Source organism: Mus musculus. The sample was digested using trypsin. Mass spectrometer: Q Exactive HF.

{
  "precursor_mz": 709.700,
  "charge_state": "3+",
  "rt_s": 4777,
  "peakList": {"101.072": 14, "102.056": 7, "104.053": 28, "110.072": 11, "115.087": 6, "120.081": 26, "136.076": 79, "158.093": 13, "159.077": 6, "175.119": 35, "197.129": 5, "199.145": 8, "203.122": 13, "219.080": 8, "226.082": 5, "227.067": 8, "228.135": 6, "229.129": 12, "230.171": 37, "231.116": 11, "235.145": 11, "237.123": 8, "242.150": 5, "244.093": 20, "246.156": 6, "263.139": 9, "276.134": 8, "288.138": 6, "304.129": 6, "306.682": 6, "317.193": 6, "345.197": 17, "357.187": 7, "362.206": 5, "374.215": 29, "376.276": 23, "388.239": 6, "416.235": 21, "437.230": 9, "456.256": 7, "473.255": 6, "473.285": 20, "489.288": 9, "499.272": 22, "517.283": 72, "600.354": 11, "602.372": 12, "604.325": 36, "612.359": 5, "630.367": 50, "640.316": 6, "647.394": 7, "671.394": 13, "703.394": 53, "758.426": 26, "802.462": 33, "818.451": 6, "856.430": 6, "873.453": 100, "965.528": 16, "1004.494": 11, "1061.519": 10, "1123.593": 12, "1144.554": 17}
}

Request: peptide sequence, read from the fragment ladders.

The precursor's neutral mass is 2126.078 Da, given m/z 709.700 and charge 3+.

y series from the C-terminal end, starting value H2O + H+ (19.018):
y1 175.119: +156.101 = R
y2 246.156: +71.037 = A
y3 317.193: +71.037 = A
y4 374.215: +57.022 = G
y5 473.285: +99.070 = V
y6 604.325: +131.040 = M
y7 703.394: +99.069 = V
y8 802.462: +99.068 = V
y9 965.528: +163.066 = Y
y11 1123.593: +158.065 = a gap that fits A + S, or G + T (order open)
Subtract the last y ion from the whole peptide (MH+): 1003.49 = residues not identified by this step

Beginning at a proton (1.007), read the b ions from the N-terminus:
b1 345.197: +344.190 = D with the terminal +229.16
b2 416.235: +71.038 = A
b3 517.283: +101.048 = T
b4 630.367: +113.084 = L/I
b5 758.426: +128.059 = Q
b6 873.453: +115.027 = D
b7 1004.494: +131.041 = M
b8 1061.519: +57.025 = G

Between the cleavages of b 1061.519 and y 965.528, by the precursor mass: 101.05 = T

We match the spectrum to [TMT6plex]-DATLQDMGTYVVMVGAAR, calculated mass 2126.070 Da. The steps do not tell L from I, so the letters chosen there are not shown by the ladders.

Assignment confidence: secure
Peak identities:
101.072 immonium Q
104.053 immonium M
136.076 immonium Y
158.093 y1-NH3
159.077 int(GT)
175.119 y1
199.145 int(VV)
203.122 int(VM-CO)
228.135 int(VGA)
229.129 y2-NH3
230.171 tag ion
231.116 int(VM)
235.145 int(YV-CO)
242.150 int(LQ)
244.093 int(QD)
246.156 y2
263.139 int(YV)
288.138 int(MVG)
317.193 y3
345.197 b1
357.187 y4-NH3
362.206 int(YVV)
374.215 y4
388.239 a2
416.235 b2
456.256 y5-NH3
473.285 y5
489.288 a3
499.272 b3-H2O
517.283 b3
602.372 a4
604.325 y6
612.359 b4-H2O
630.367 b4
703.394 y7
758.426 b5
802.462 y8
856.430 y16 2+
873.453 b6
965.528 y9
1004.494 b7
1061.519 b8
1123.593 y11
1144.554 b9-H2O